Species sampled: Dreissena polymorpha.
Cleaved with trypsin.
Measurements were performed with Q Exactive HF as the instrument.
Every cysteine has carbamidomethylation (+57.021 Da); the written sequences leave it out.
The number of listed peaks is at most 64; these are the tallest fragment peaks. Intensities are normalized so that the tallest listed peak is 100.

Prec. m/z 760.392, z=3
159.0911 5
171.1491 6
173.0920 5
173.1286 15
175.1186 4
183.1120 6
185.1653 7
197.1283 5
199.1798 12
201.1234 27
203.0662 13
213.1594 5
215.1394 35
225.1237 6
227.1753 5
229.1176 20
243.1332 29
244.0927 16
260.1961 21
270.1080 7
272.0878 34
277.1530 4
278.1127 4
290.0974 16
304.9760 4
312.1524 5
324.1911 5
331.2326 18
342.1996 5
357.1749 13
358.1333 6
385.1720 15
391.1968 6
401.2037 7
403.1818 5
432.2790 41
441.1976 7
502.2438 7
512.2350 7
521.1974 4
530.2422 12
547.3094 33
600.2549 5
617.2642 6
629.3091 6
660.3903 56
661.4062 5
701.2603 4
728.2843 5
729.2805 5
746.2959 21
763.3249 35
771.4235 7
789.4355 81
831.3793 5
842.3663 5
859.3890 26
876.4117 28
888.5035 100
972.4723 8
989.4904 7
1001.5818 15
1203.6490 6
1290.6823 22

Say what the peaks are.
260.1961 -> y2, 331.2326 -> y3, 432.2790 -> y4, 547.3094 -> y5, 660.3903 -> y6, 789.4355 -> y7, 888.5035 -> y8, 1001.5818 -> y9, 1203.6490 -> y11, 1290.6823 -> y12, 243.1332 -> b2, 357.1749 -> b3, 600.2549 -> b5, 763.3249 -> b6, 876.4117 -> b7, 989.4904 -> b8, 771.4235 -> y7-H2O, 225.1237 -> b2-H2O, 746.2959 -> b6-NH3, 859.3890 -> b7-NH3, 972.4723 -> b8-NH3, 215.1394 -> a2, 173.0920 -> internal-TA, 173.1286 -> internal-IS-CO, 183.1120 -> internal-IS-H2O, 185.1653 -> internal-LV-CO, 199.1798 -> internal-LI-CO, 201.1234 -> internal-IS, 203.0662 -> internal-SD, 213.1594 -> internal-LV, 227.1753 -> internal-LI, 229.1176 -> internal-VE, 244.0927 -> internal-EN, 272.0878 -> internal-SDS-H2O, 277.1530 -> internal-YL, 278.1127 -> internal-NY, 290.0974 -> internal-SDS, 324.1911 -> internal-LVE-H2O, 342.1996 -> internal-LVE, 358.1333 -> internal-NEN, 391.1968 -> internal-NYL, 401.2037 -> internal-LDTA, 403.1818 -> internal-ISDS, 521.1974 -> internal-NENY

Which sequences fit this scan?
LENENYLISDSLVELDTALK - 0.99

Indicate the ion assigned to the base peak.
m/z 888.5035, ion y8, the last 8 residues (VELDTALK), charge 1+.

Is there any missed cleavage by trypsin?
It has none.

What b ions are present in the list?
b2, b3, b5, b6, b7 and b8.